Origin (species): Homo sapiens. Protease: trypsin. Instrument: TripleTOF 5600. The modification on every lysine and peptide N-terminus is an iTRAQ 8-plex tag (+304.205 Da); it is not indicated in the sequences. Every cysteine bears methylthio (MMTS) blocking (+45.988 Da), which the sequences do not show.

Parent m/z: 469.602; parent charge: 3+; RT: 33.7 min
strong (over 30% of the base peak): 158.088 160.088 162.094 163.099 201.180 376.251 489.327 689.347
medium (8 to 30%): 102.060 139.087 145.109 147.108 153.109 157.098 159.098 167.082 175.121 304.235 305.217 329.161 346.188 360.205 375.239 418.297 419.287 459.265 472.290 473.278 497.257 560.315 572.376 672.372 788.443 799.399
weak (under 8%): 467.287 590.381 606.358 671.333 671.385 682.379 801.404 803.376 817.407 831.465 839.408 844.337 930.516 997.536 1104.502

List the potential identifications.
AITQETINGR, probability 0.99

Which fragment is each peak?
175.121 y1, 329.161 y3-NH3, 346.188 y3, 376.251 b1, 459.265 y4, 489.327 b2, 560.315 y5, 572.376 b3-H2O, 590.381 b3, 689.347 y6, 799.399 y7-H2O, 817.407 y7, 930.516 b6-H2O

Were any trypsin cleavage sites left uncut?
None.

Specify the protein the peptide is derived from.
Keratin, type I cytoskeletal 23 (KRT23, Q9C075), residues 400 to 409.

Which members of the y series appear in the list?
y1, y3, y4, y5, y6 and y7.

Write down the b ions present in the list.
b1, b2 and b3.